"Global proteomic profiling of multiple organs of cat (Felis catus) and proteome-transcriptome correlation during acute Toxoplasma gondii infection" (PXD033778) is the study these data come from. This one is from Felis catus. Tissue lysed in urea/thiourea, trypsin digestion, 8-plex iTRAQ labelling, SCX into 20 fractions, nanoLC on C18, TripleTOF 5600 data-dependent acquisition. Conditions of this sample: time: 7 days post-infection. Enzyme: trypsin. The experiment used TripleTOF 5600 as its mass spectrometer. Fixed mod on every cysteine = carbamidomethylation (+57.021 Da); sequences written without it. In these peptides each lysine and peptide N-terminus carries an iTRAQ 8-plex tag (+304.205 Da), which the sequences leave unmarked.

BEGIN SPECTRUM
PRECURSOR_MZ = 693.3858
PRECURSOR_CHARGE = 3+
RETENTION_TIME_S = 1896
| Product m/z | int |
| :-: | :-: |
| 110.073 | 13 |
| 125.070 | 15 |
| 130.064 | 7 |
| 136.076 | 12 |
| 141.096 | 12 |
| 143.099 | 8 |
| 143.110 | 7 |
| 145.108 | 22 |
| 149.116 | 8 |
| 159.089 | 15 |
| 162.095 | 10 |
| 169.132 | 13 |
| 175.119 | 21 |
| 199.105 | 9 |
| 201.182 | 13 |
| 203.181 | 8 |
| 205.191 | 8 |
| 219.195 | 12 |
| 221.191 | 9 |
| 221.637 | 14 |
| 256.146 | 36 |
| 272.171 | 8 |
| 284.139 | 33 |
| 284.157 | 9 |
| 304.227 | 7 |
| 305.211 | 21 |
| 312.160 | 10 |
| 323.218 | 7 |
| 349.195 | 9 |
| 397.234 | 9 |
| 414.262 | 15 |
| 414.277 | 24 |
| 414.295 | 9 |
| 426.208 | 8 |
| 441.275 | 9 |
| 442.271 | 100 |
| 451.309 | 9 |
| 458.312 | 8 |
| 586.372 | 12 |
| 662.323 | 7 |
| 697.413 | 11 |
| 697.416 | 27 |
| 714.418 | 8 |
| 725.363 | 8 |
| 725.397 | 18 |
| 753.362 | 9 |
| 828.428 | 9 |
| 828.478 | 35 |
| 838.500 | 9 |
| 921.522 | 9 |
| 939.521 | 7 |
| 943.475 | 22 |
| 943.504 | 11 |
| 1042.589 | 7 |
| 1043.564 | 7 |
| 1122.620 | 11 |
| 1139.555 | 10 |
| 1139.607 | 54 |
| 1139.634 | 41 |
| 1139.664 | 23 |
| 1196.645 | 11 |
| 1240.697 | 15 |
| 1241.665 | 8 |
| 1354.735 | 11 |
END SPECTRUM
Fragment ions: immonium H (110.07); immonium W (159.09); y1 (175.12); b1++ (221.64); cleaved tag (305.21); a1 (414.28); y4-NH3 (441.28); b1 (442.27); y4 (458.31); y5 (586.37); a3 (697.41); y6 (714.42); b3 (725.40); y7 (828.48); b4 (838.50); b5-H2O (921.52); b5 (939.52); y8 (943.50); y10 (1139.61)
Candidates, best first:
#1 HPWITPVDNQQALVR: 0.99
PTMs: only the fixed ones; Chemical formula: C87[13C]7H148N27[15N]O25; Calculated monoisotopic mass: 2077.1376 Da; Precursor mass error: -1.0 ppm; Cleavages seen: 10 of 14; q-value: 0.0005; Source protein: Protein kinase domain-containing protein (DAPK2, A0ABI7XQW7); Location: 294-308; Observed mass: 2077.136 Da